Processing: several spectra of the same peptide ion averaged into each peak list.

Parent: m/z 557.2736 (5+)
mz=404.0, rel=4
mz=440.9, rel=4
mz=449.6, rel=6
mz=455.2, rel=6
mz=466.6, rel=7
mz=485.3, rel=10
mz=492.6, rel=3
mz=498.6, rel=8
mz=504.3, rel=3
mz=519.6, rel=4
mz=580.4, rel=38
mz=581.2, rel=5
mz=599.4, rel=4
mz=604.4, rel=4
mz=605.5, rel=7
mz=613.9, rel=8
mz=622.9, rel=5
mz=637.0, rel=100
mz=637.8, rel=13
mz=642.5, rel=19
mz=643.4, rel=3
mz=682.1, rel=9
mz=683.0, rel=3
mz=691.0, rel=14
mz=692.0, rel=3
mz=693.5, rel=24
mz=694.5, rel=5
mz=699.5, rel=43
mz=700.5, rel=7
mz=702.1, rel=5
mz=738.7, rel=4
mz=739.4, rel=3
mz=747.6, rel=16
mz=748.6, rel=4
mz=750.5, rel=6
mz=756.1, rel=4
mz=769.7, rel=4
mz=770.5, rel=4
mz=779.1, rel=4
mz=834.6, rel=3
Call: HLTDEERDYIINGQEAQHQVSTAK [0.90]
Calculated mass: 2781.3318 Da | Organism: Escherichia coli | Order not fixed by the main ion series: H1-Y9, G13-E15, A16-K24
Assignments:
mz=404.0, rel=4, assignment=none
mz=440.9, rel=4, assignment=none
mz=449.6, rel=6, assignment=none
mz=455.2, rel=6, assignment=none
mz=466.6, rel=7, assignment=none
mz=485.3, rel=10, assignment=y9(2+)
mz=492.6, rel=3, assignment=none
mz=498.6, rel=8, assignment=none
mz=504.3, rel=3, assignment=none
mz=519.6, rel=4, assignment=none
mz=580.4, rel=38, assignment=b9(2+)
mz=581.2, rel=5, assignment=none
mz=599.4, rel=4, assignment=none
mz=604.4, rel=4, assignment=none
mz=605.5, rel=7, assignment=none
mz=613.9, rel=8, assignment=none
mz=622.9, rel=5, assignment=none
mz=637.0, rel=100, assignment=b10(2+)
mz=637.8, rel=13, assignment=none
mz=642.5, rel=19, assignment=y12(2+)
mz=643.4, rel=3, assignment=none
mz=682.1, rel=9, assignment=none
mz=683.0, rel=3, assignment=none
mz=691.0, rel=14, assignment=none
mz=692.0, rel=3, assignment=none
mz=693.5, rel=24, assignment=b11(2+)
mz=694.5, rel=5, assignment=none
mz=699.5, rel=43, assignment=y13(2+)
mz=700.5, rel=7, assignment=none
mz=702.1, rel=5, assignment=none
mz=738.7, rel=4, assignment=none
mz=739.4, rel=3, assignment=none
mz=747.6, rel=16, assignment=none
mz=748.6, rel=4, assignment=none
mz=750.5, rel=6, assignment=none
mz=756.1, rel=4, assignment=none
mz=769.7, rel=4, assignment=none
mz=770.5, rel=4, assignment=none
mz=779.1, rel=4, assignment=none
mz=834.6, rel=3, assignment=none

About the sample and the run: Biological source: Escherichia coli. Fragmentation technique: CID. Fragment tolerance: 0.5 m/z.